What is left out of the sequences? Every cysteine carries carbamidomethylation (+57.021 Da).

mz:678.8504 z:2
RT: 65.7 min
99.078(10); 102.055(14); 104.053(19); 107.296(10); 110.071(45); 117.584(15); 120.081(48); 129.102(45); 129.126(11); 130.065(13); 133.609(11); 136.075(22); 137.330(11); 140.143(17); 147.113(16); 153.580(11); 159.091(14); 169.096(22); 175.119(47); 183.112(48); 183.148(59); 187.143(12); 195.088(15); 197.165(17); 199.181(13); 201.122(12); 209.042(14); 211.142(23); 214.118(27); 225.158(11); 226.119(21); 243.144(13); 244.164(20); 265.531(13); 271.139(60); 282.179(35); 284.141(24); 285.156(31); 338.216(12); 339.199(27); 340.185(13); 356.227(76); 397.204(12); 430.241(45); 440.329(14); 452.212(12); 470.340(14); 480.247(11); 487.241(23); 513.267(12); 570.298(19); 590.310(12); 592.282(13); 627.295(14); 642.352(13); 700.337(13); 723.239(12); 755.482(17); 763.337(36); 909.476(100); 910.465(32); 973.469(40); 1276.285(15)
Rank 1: GGVGLPIEGM[Oxidation]PWK
Conf.: firm
Chemical formula: C62H97N15O17S
Matched intensity: 32%
Bonds covered: 6 of 12
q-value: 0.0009
Source protein: Putative Cytochrome c (NITMOv2_0739, A0A0K2G8B3)
Protein positions: 193-205
Protein's organism: Nitrospira moscoviensis
Order not fixed by the main ion series: G1-V3, P6-I7, E8-M10, P11-W12
Identified fragments:
99.078(10) (unassigned); 102.055(14) (imm. E); 104.053(19) (imm. M); 107.296(10) (unassigned); 110.071(45) (unassigned); 117.584(15) (unassigned); 120.081(48) (unassigned); 129.102(45) (y_1-H2O); 129.126(11) (unassigned); 130.065(13) (unassigned); 133.609(11) (unassigned); 136.075(22) (unassigned); 137.330(11) (unassigned); 140.143(17) (unassigned); 147.113(16) (y_1); 153.580(11) (unassigned); 159.091(14) (imm. W); 169.096(22) (unassigned); 175.119(47) (unassigned); 183.112(48) (unassigned); 183.148(59) (unassigned); 187.143(12) (unassigned); 195.088(15) (unassigned); 197.165(17) (unassigned); 199.181(13) (unassigned); 201.122(12) (unassigned); 209.042(14) (unassigned); 211.142(23) (unassigned); 214.118(27) (b_3); 225.158(11) (unassigned); 226.119(21) (unassigned); 243.144(13) (a_4); 244.164(20) (unassigned); 265.531(13) (unassigned); 271.139(60) (b_4); 282.179(35) (unassigned); 284.141(24) (unassigned); 285.156(31) (unassigned); 338.216(12) (unassigned); 339.199(27) (unassigned); 340.185(13) (unassigned); 356.227(76) (unassigned); 397.204(12) (unassigned); 430.241(45) (y_3); 440.329(14) (unassigned); 452.212(12) (unassigned); 470.340(14) (unassigned); 480.247(11) (unassigned); 487.241(23) (y_8++); 513.267(12) (unassigned); 570.298(19) (y_5-CH4SO); 590.310(12) (unassigned); 592.282(13) (unassigned); 627.295(14) (unassigned); 642.352(13) (unassigned); 700.337(13) (unassigned); 723.239(12) (unassigned); 755.482(17) (unassigned); 763.337(36) (y_6); 909.476(100) (y_8-CH4SO); 910.465(32) (unassigned); 973.469(40) (y_8); 1276.285(15) (unassigned)

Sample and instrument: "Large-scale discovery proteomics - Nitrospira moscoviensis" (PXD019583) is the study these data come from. Species of origin: Nitrospira moscoviensis. Experimental condition: run type: fraction series; strain: M-1; genome: NZ_CP011801.1; material: cells; medium: NOB mineral salts medium with nitrite; setting: membrane bioreactor, steady state; extract: soluble protein fraction, high pH reversed-phase fractionated; fraction: high pH fraction 8. Protein digestion was performed with trypsin. Spectra from Q Exactive.